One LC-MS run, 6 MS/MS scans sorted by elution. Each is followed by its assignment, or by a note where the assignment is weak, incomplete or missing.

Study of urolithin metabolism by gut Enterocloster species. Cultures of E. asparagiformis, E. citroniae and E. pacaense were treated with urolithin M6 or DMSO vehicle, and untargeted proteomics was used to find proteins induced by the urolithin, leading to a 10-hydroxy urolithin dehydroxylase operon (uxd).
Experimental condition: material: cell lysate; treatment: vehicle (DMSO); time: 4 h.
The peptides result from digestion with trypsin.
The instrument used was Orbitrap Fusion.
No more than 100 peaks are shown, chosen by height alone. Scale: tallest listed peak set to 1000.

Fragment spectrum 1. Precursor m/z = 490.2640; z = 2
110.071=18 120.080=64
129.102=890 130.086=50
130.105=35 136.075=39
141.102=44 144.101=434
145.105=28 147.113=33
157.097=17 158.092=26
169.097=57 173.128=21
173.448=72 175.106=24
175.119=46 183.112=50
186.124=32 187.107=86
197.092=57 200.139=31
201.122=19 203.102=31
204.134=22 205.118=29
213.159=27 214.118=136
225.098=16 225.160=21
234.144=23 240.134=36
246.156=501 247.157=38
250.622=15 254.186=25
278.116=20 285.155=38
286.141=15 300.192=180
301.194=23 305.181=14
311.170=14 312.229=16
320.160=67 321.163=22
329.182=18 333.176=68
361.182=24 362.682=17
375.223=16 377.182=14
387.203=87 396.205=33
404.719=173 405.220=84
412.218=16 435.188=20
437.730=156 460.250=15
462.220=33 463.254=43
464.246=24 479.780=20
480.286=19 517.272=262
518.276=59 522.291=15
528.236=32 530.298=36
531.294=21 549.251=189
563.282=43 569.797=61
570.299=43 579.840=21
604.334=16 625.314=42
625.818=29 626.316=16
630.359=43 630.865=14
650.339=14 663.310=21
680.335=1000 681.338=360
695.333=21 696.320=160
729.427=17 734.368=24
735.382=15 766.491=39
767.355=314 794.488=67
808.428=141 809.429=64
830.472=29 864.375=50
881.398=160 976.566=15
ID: none found

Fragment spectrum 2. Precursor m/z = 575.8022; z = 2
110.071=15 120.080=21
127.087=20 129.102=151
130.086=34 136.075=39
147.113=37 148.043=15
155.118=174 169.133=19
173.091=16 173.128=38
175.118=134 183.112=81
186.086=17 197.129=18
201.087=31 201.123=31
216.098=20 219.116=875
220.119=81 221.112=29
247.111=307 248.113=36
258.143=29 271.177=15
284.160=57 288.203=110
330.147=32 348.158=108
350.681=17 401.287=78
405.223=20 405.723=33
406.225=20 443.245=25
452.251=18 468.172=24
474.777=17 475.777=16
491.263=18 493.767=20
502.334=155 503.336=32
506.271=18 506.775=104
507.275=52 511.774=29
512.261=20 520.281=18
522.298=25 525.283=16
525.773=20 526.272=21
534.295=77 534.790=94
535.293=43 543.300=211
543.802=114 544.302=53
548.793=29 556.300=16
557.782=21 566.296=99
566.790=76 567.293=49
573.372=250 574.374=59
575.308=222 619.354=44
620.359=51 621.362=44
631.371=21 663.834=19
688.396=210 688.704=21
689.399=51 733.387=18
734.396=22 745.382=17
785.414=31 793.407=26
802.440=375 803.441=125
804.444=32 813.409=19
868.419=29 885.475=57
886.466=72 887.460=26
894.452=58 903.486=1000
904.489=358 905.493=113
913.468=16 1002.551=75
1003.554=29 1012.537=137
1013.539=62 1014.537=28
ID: M[Oxidation]VTNDATILR as its M+1 isotope
Posterior probability: 99%
PTMs: oxidation on M1 | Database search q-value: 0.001
Peak annotations: 175.12 y(1), 288.20 y(2), 401.29 y(3), 502.33 y(4), 573.37 y(5), 688.40 y(6), 802.44 y(7), 903.49 y(8), 452.25 y(8)^2+, 1002.55 y(9), 247.11 b(2), 348.16 b(3), 271.18 y(2)-NH3, 785.41 y(7)-NH3, 885.48 y(8)-H2O, 886.47 y(8)-NH3, 443.25 y(8)-H2O^2+, 183.11 b(2)-CH4SO, 284.16 b(3)-CH4SO, 330.15 b(3)-H2O, 219.12 a(2), 543.30 prec-CH4SO^2+, 566.30 prec-H2O^2+, 566.79 prec-NH3^2+, 173.09 int(AT), 173.13 int(VT-CO), 201.12 int(VT), 216.10 int(TN), 220.12 a(2) 13C, 248.11 b(2) 13C, 503.34 y(4) 13C, 543.80 prec-CH4SO^2+ 13C, 544.30 prec-CH4SO^2+ 13C2, 567.29 prec-NH3^2+ 13C, 574.37 y(5) 13C, 689.40 y(6) 13C, 803.44 y(7) 13C, 804.44 y(7) 13C2, 904.49 y(8) 13C, 905.49 y(8) 13C2, 1003.55 y(9) 13C

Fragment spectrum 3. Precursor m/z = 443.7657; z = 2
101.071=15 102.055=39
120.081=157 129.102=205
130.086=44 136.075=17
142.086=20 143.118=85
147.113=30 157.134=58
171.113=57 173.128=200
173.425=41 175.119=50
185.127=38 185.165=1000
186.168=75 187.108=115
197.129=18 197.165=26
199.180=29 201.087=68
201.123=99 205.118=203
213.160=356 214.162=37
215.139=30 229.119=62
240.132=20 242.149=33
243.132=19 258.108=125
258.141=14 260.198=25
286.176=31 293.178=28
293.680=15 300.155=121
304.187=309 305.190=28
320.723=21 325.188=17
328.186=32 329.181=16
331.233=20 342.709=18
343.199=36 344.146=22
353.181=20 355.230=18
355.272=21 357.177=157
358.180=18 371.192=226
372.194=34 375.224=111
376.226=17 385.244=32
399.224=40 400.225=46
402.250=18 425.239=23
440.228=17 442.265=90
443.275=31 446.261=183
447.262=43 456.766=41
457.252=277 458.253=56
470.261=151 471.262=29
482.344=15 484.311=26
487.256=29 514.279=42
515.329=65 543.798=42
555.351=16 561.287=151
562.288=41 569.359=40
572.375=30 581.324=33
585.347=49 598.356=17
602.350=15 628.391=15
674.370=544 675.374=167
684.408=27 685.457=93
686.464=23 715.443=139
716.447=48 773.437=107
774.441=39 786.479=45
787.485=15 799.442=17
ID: LAVK[Carboxymethyl]VVEA
Posterior probability: 40%
Lower-ranked matches: LVLTTDPK (confidence 10%)
The evidence is split between these peptides.
Peak annotations, assuming the first: 773.44 y(7), 185.13 b(2), 569.36 b(5), 201.09 y(2)-H2O, 300.16 y(3)-H2O, 399.22 y(4)-H2O, 157.13 a(2), 102.06 immonium E, 774.44 y(7) 13C

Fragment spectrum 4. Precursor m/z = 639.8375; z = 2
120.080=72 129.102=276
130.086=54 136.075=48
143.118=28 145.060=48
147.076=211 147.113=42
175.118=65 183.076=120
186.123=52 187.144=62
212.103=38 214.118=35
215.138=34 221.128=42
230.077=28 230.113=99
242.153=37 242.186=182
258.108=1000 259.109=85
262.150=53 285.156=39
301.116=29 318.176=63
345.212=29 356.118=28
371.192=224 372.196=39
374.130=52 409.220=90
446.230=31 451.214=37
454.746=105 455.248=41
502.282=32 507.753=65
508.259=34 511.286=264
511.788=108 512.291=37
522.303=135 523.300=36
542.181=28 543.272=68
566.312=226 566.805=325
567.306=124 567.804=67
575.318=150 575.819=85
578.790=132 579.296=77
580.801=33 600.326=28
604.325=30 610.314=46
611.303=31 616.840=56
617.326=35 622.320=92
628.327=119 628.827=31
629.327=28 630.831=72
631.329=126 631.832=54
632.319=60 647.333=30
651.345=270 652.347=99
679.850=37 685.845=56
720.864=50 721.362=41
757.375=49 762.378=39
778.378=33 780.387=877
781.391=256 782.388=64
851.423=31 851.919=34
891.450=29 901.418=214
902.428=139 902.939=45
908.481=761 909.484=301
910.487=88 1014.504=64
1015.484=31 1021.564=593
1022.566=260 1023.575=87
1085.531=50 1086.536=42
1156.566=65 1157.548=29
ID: no peptide assigned

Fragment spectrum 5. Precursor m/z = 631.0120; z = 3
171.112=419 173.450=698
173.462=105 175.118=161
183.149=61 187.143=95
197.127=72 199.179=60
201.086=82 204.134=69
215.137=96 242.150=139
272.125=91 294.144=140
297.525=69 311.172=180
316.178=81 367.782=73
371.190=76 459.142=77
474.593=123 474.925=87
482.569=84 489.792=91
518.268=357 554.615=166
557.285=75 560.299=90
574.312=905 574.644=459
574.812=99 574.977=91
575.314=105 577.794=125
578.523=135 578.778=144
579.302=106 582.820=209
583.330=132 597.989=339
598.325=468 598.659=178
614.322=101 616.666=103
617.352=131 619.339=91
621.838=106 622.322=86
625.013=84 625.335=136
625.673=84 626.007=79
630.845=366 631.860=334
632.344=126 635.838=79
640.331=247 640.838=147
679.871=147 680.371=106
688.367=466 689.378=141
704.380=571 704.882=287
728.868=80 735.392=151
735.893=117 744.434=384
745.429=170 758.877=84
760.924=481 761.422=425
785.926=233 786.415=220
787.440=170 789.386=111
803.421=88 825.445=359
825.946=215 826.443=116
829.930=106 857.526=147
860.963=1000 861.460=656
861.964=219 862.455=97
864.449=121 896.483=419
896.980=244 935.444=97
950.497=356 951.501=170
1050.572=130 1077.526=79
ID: VAAELKDGEVLLLQNTR with a sodium ion in place of a proton (+21.982 Da) (unlocalised)
Posterior probability: 90%
Peak annotations: 175.12 y(1), 518.27 y(4), 316.18 y(5)^2+, 744.43 y(6), 857.53 y(7), 582.82 y(10)^2+, 640.33 y(11)^2+, 704.38 y(12)^2+, 760.92 y(13)^2+, 825.45 y(14)^2+, 860.96 y(15)^2+, 574.31 y(15)^3+, 896.48 y(16)^2+, 597.99 y(16)^3+, 171.11 b(2), 242.15 b(3), 371.19 b(4), 935.44 b(9), 614.32 y(5)-NH3, 621.84 b(12)-H2O^2+, 622.32 b(12)-NH3^2+, 625.01 prec-H2O^3+, 625.34 prec-NH3^3+, 201.09 int(AE), 272.13 int(AAE), 574.64 y(15)^3+ 13C, 574.98 y(15)^3+ 13C2, 575.31 y(15)^3+ 13C3, 598.33 y(16)^3+ 13C, 598.66 y(16)^3+ 13C2, 625.67 prec-NH3^3+ 13C, 626.01 prec-NH3^3+ 13C2, 640.84 y(11)^2+ 13C, 704.88 y(12)^2+ 13C, 761.42 y(13)^2+ 13C, 825.95 y(14)^2+ 13C, 826.44 y(14)^2+ 13C2, 861.46 y(15)^2+ 13C, 861.96 y(15)^2+ 13C2, 896.98 y(16)^2+ 13C

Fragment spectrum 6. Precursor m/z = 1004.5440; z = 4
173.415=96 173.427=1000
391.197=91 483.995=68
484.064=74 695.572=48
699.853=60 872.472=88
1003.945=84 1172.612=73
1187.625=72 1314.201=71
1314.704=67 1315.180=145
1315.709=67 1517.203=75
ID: NIYIGPTLPAFLSPGVLNQLVEGYALTPTSTPGEDLKK as its M+1 isotope
Posterior probability: 60%
Peak annotations: 1172.61 y(11), 1314.20 y(25)^2+, 391.20 b(3), 872.47 b(8), 1187.63 b(11), 1314.70 y(25)^2+ 13C